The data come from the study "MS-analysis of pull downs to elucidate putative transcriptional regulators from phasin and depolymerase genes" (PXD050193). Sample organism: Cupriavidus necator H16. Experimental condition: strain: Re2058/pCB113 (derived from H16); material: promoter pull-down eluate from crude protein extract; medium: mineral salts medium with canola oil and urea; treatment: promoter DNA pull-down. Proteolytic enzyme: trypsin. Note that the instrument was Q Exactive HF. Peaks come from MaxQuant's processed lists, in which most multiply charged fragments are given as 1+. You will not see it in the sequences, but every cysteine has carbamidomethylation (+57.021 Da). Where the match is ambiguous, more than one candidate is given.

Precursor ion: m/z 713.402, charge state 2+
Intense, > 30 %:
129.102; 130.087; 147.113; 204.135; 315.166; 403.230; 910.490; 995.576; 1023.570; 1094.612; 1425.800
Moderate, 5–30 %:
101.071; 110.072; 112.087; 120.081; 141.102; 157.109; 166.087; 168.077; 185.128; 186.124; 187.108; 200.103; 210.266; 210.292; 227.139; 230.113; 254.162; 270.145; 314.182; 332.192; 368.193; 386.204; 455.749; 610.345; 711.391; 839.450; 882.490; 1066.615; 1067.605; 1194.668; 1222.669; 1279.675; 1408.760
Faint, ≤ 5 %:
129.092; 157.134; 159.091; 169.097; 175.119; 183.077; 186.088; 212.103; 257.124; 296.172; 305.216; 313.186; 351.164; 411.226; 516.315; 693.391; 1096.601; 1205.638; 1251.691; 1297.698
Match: RPGWLTQALAQGK
Estimated probability: 99%
Other contenders: none found
PTMs: none
Chemical formula: C64H104N20O17
Monoisotopic mass: 1424.7888 Da
Bond coverage: 9 of 12
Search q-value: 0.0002
Protein's organism: Cupriavidus necator
Fragment annotation: {"imm. Q": 101.071, "imm. R-NH3": 112.087, "y1-H2O": 129.102, "y1-NH3": 130.087, "y1": 147.113, "internal AL-CO": 157.134, "imm. W": 159.091, "internal AL": 185.128, "internal QG": 186.088, "y2-H2O": 186.124, "y2-NH3": 187.108, "internal QA": 200.103, "y2": 204.135, "internal TQ-H2O": 212.103, "internal TQ": 230.113, "b2": 254.162, "internal AQG": 257.124, "internal QAL": 313.186, "y3-H2O": 314.182, "y3-NH3": 315.166, "y3": 332.192, "y4-NH3": 386.204, "y4": 403.230, "b7-H2O 2+": 411.226, "b8 2+": 455.749, "y5": 516.315, "b5": 610.345, "b6-H2O": 693.391, "b6": 711.391, "b7": 839.450, "a8": 882.490, "b8": 910.490, "a9": 995.576, "b9": 1023.570, "a10": 1066.615, "b10": 1094.612, "a11": 1194.668, "b11-NH3": 1205.638, "b11": 1222.669, "y12-H2O": 1251.691, "b12": 1279.675, "prec": 1425.800}